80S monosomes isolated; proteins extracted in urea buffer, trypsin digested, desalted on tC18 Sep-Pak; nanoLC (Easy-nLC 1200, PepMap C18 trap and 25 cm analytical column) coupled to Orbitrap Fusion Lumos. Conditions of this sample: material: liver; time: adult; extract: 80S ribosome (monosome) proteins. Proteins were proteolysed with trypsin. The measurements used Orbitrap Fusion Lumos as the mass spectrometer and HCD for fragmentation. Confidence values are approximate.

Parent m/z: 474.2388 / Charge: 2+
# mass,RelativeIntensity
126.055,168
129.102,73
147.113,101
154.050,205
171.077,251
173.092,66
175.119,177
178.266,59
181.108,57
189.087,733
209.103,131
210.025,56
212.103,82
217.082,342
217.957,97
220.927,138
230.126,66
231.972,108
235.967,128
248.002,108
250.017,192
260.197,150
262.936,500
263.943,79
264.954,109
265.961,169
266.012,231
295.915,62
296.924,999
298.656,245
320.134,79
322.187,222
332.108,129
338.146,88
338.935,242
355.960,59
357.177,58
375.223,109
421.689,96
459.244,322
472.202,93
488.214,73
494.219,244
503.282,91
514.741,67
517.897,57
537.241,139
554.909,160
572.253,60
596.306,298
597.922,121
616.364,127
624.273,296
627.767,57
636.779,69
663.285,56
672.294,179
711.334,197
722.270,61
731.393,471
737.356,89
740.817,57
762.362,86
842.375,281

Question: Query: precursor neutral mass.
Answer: Taking the proton mass 1.00728 off the m/z and then multiplying by 2 gives 946.463 Da.

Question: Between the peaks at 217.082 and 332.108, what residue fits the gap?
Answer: The gap comes to 115.026. The residue that fits is aspartate (D), residue mass 115.027.

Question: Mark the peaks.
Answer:
189.09 a(2)
731.39 y(6)
217.08 b(2)
260.20 y(2)
332.11 b(3)
616.36 y(5)
375.22 y(3)
147.11 y(1)
472.20 internal-DLQD
503.28 y(4)
129.10 y(1)-H2O
357.18 internal-DLQ

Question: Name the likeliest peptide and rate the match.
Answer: SEDLQDLK
Estimated confidence: almost certain, 99%
Close rivals: none found
Probable co-eluting peptide: SEEAHAEDSVMDHHFR, 4+, precursor 474.95. Ions: y(1) 175.12, y(2) 322.19, y(3) 459.24, y(4) 596.31, y(5) 711.33, y(6) 842.38